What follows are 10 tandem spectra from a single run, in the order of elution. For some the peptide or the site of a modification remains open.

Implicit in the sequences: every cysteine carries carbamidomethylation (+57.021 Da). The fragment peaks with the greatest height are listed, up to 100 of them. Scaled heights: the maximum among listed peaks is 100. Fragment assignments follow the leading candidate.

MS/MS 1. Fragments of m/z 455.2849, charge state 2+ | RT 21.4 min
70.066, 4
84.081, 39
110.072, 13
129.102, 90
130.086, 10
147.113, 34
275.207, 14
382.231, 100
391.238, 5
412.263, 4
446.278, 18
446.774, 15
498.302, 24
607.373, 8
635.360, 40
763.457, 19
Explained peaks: K-NH3 immonium (84.081), H immonium (110.072), y1-H2O (129.102), y1-NH3 (130.086), y1 (147.113), y2 (275.207), b6++ (382.231), y3 (412.263), precursor-H2O++ (446.278), precursor-NH3++ (446.774), b4 (498.302), b5 (635.360), b6 (763.457)
Proposed sequence: RLVEHKK
How sure: highly likely
Close rivals: none close
Cleavages seen: 3 of 6
Order not shown by the fragments: R1-E4

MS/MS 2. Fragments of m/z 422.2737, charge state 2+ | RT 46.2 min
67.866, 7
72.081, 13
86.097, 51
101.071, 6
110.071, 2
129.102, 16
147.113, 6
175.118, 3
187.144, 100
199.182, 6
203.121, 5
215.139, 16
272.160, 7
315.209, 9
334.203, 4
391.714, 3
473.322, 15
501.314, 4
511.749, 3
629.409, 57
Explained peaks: V immonium (72.081), L/I immonium (86.097), y1-H2O (129.102), y1 (147.113), a2 (187.144), b2 (215.139), b3 (272.160), y6++ (315.209), y4 (473.322), y6 (629.409)
Proposed sequence: TIGVIGRK
How sure: highly likely
Close rivals: none close
Cleavages seen: 4 of 7
Order not shown by the fragments: T1-I2, I5-R7

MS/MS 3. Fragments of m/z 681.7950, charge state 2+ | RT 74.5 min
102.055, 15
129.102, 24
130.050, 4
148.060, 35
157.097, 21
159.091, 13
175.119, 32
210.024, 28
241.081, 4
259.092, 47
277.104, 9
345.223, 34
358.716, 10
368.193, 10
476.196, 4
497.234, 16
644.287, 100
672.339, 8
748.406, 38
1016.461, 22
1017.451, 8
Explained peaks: E immonium (102.055), a2 (129.102), y1-H2O (130.050), y1 (148.060), b2 (157.097), y2-H2O (259.092), y2 (277.104), int(QPAA) (368.193), y5 (476.196), int(PAAGAE) (497.234), y7 (644.287)
Proposed sequence: GVESSMQPAAGAEE
How sure: highly likely
Close rivals: none close
Cleavages seen: 5 of 13
Order not shown by the fragments: G1-V2, E3-Q7, P8-A9, A10-A12

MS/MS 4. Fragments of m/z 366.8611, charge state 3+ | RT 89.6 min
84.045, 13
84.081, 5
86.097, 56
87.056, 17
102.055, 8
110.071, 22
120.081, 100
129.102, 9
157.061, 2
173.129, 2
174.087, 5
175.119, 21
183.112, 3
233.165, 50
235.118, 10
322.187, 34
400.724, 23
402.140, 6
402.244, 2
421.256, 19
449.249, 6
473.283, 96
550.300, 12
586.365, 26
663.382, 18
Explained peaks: E-H2O immonium (84.045), L/I immonium (86.097), a1 (87.056), E immonium (102.055), H immonium (110.071), F immonium (120.081), a2 (174.087), y1 (175.119), int(PH) (235.118), y2 (322.187), y6++ (400.724), y3 (421.256), y7++ (449.249), y4 (550.300), y5 (663.382)
Proposed sequence: NSPHLEVFR
How sure: almost certain
Close rivals: none close
Cleavages seen: 7 of 8
Order not shown by the fragments: N1-S2

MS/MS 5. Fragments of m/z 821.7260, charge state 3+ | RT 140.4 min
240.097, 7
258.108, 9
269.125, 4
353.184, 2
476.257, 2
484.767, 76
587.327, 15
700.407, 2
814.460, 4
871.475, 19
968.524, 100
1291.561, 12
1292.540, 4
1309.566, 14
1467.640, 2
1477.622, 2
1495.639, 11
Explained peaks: b2-H2O (240.097), b2 (258.108), int(PGN) (269.125), b3-H2O (353.184), y9-NH3++ (476.257), y9++ (484.767), y5 (587.327), y6 (700.407), y7 (814.460), y8 (871.475), y9 (968.524), b12-H2O (1291.561), b12-NH3 (1292.540), b12 (1309.566), a13 (1467.640), b13-H2O (1477.622), b13 (1495.639)
Proposed sequence: EQIADIHENSDGWPGNINQVAR
How sure: highly likely
Close rivals: none close
Cleavages seen: 7 of 21
Order not shown by the fragments: E1-Q2, I3-G12, N18-R22

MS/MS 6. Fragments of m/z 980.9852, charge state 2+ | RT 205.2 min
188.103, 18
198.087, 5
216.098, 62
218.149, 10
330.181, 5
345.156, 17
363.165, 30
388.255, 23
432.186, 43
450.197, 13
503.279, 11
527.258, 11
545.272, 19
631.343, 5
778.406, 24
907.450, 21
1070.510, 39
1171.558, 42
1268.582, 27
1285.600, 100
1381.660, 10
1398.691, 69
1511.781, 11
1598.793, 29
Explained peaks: a2 (188.103), b2-H2O (198.087), b2 (216.098), y2 (218.149), b3-H2O (345.156), b3 (363.165), y4 (388.255), b4-H2O (432.186), b4 (450.197), y5 (503.279), b5-H2O (545.272), y6 (631.343), y7 (778.406), y8 (907.450), y9 (1070.510), y10 (1171.558), y11-NH3 (1268.582), y11 (1285.600), y12-NH3 (1381.660), y12 (1398.691), y13 (1511.781), y14 (1598.793)
Proposed sequence: NTFSLLNTYEFQDGLAK
How sure: almost certain
Close rivals: none close
Cleavages seen: 13 of 16
Order not shown by the fragments: N1-T2, G14-L15, A16-K17

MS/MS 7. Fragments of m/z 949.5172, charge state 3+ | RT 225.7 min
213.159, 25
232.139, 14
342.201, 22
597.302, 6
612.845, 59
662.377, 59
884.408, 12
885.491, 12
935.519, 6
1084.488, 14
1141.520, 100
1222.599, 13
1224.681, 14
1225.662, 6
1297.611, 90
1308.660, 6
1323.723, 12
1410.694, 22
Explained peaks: b2 (213.159), y2 (232.139), b3 (342.201), y5 (597.302), b12++ (612.845), b13++ (662.377), y8 (884.408), b9 (885.491), y10 (1084.488), y11 (1141.520), y12-H2O (1222.599), b12 (1224.681), y13 (1297.611), y26-H2O++ (1308.660), y14 (1410.694)
Proposed sequence: VIEASSGKLPLEVLLGVGAESEAHIDGR
How sure: highly likely
Close rivals: none close
Cleavages seen: 12 of 27
Order not shown by the fragments: V1-I2, A4-L9, P10-E12, G16-V17, A19-E20, S21-A23, H24-D26, G27-R28

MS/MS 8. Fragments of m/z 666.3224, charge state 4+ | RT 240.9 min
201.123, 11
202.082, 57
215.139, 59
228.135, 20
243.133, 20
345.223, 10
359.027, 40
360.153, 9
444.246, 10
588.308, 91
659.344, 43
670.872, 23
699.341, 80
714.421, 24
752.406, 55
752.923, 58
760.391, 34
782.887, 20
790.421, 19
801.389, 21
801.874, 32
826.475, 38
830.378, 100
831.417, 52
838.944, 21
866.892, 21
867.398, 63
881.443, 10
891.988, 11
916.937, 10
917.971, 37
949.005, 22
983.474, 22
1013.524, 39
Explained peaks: y3 (345.223), y5 (588.308), y6 (659.344), b6 (699.341), y7 (760.391), b7 (830.378), b15++ (866.892)
Proposed sequence: QREAVDMVSTAFHEMVATANEVAR
How sure: highly likely
Close rivals: none close
Cleavages seen: 7 of 23
Order not shown by the fragments: Q1-D6, V8-M15, V16-A17, N20-E21, V22-R24

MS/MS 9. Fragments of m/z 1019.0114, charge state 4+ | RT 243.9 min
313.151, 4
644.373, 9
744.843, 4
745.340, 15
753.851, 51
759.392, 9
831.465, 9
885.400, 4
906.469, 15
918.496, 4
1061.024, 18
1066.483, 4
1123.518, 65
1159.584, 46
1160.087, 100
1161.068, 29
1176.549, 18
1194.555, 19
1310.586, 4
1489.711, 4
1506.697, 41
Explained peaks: int(PNT) (313.151), y6 (644.373), y14-H2O++ (744.843), y14-NH3++ (745.340), y14++ (753.851), y7 (759.392), b9 (885.400), y8 (906.469), y9 (1066.483), y10 (1123.518), y21-H2O++ (1160.087), y11-H2O (1176.549), y11 (1194.555), y14 (1506.697)
Proposed sequence: TNLGQNAGEPNLLDVLSPDKYTILPNTAGCFDAVEAVR
How sure: about even
Close rivals: none close

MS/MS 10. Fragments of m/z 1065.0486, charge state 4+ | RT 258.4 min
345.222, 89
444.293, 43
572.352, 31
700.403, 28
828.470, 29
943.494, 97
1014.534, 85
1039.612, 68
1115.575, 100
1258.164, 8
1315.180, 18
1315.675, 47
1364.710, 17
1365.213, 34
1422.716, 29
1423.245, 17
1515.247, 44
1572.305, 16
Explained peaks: y3 (345.222), y4 (444.293), y5 (572.352), y6 (700.403), y7 (828.470), y8 (943.494), y9 (1014.534), b9 (1039.612), y10 (1115.575), b24++ (1315.180), b24++ M+1 (1315.675), b25++ (1364.710), b25++ M+1 (1365.213), b28++ (1515.247)
Proposed sequence: LLEQLSQKVPAVTGLYAEFAHFADVDGELTADQQQVLGR
How sure: highly likely
Close rivals: none close
Cleavages seen: 12 of 38
Order not shown by the fragments: L1-V9, P10-D24, D26-E28, L37-R39

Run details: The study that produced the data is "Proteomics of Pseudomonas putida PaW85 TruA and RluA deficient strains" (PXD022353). organism=Pseudomonas putida KT2440. Recorded for this sample: strain: PaW85 (KT2440 isogenic); material: whole cells; genotype: rluA deletion; medium: M9 glucose + casamino acids; time: mid-log phase. Enzymatic digestion was performed using trypsin. Mass spectrometer: LTQ Orbitrap XL.